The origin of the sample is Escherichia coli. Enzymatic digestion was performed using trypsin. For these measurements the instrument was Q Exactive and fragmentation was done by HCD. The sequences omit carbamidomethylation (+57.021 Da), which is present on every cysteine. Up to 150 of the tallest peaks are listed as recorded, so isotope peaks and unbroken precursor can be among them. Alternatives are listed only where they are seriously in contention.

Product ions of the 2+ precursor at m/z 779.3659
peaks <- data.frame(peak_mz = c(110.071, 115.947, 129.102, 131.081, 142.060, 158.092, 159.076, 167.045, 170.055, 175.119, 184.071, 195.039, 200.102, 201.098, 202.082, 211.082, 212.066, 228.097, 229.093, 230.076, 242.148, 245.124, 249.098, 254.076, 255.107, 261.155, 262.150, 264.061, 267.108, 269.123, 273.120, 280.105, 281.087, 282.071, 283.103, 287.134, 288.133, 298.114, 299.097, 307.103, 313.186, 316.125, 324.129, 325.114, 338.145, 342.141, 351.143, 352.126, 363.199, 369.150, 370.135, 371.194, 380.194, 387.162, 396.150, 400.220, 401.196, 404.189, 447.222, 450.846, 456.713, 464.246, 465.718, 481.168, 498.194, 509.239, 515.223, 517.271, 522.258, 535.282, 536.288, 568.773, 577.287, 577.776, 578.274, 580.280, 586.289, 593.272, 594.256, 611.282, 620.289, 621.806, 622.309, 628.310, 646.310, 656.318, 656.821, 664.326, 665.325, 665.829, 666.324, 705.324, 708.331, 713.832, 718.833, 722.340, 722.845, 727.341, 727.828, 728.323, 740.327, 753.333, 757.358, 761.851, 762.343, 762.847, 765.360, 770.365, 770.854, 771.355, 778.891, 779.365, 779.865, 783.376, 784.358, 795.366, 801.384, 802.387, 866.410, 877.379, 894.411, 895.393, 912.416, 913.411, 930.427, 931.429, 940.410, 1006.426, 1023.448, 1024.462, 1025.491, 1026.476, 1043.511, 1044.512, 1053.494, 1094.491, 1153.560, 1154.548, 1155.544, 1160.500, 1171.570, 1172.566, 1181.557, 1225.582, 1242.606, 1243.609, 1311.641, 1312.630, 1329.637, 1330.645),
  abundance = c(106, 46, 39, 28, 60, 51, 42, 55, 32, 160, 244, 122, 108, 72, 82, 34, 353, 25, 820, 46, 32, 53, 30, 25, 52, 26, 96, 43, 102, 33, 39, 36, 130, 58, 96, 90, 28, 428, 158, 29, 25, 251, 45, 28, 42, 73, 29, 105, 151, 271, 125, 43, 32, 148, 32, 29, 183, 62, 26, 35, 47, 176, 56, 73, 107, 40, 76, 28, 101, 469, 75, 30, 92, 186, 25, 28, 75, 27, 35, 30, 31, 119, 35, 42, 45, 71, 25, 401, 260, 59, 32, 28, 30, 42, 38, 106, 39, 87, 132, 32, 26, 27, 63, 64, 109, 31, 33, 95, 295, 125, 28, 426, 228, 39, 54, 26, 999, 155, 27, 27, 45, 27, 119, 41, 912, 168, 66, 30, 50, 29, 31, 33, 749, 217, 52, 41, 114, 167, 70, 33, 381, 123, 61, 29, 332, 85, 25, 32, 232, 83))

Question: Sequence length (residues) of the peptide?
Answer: Its length is 14 residues.

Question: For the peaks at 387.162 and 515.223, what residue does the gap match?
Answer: Taking the difference yields 128.061, in agreement with glutamine (Q), residue mass 128.059.

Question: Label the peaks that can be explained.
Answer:
y1: 175.12
y2: 262.15
y3: 363.20
y4: 464.25
y5: 535.28
y6: 664.33
y7: 801.38
y7^2: 401.20
y8: 930.43
y8^2: 465.72
y9: 1043.51
y9^2: 522.26
y10: 1171.57
y10^2: 586.29
y11: 1242.61
y11^2: 621.81
y12: 1329.64
y13^2: 722.34
b2: 229.09
b3: 316.13
b4: 387.16
b5: 515.22
b6: 628.31
b8: 894.41
b9: 1023.45
b10: 1094.49
y1-NH3: 158.09
y2-NH3: 245.12
y4-NH3: 447.22
y5-H2O: 517.27
y6-H2O: 646.31
y7-H2O: 783.38
y7-NH3: 784.36
y8-H2O: 912.42
y8-H2O^2: 456.71
y9-H2O: 1025.49
y9-NH3: 1026.48
y10-H2O: 1153.56
y10-NH3: 1154.55
y10-H2O^2: 577.29
y10-NH3^2: 577.78
y11-NH3: 1225.58
y12-H2O^2: 656.32
y13-NH3^2: 713.83
b2-H2O: 211.08
b2-NH3: 212.07
b3-H2O: 298.11
b3-NH3: 299.10
b4-H2O: 369.15
b4-NH3: 370.14
b5-NH3: 498.19
b6-NH3: 611.28
b7-NH3: 740.33
b8-NH3: 877.38
b9-NH3: 1006.43
a2: 201.10
a3: 288.13
a8: 866.41
prec-H2O^2: 770.37
prec-NH3^2: 770.85
prec^2: 779.37
internal SA-CO: 131.08
internal SA: 159.08
internal NS-H2O: 184.07
internal AQ: 200.10
internal NS: 202.08
internal QL: 242.15
internal EH-H2O: 249.10
internal NSA-H2O: 255.11
internal EH: 267.11
internal SAQ-H2O: 269.12
internal NSA: 273.12
internal SAQ: 287.13
internal AQL: 313.19
internal HEA: 338.15
internal QLE: 371.19
internal LEH: 380.19
internal EHE: 396.15
internal SAQL: 400.22
imm(H): 110.07
y5 iso1: 536.29
y10-NH3^2 iso1: 578.27
y11^2 iso1: 622.31
y12-H2O^2 iso1: 656.82
y6 iso1: 665.33
y6 iso2: 666.32
y13^2 iso1: 722.85
prec-NH3^2 iso1: 771.36
prec^2 iso1: 779.87
y7 iso1: 802.39
y8-H2O iso1: 913.41
y8 iso1: 931.43
y9 iso1: 1044.51
y10-NH3 iso1: 1155.54
y10 iso1: 1172.57
y11 iso1: 1243.61
y12 iso1: 1330.65

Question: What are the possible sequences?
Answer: NNSAQLEHEATTSR - very strong, 99%

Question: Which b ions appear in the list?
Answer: b2, b3, b4, b5, b6, b8, b9 and b10.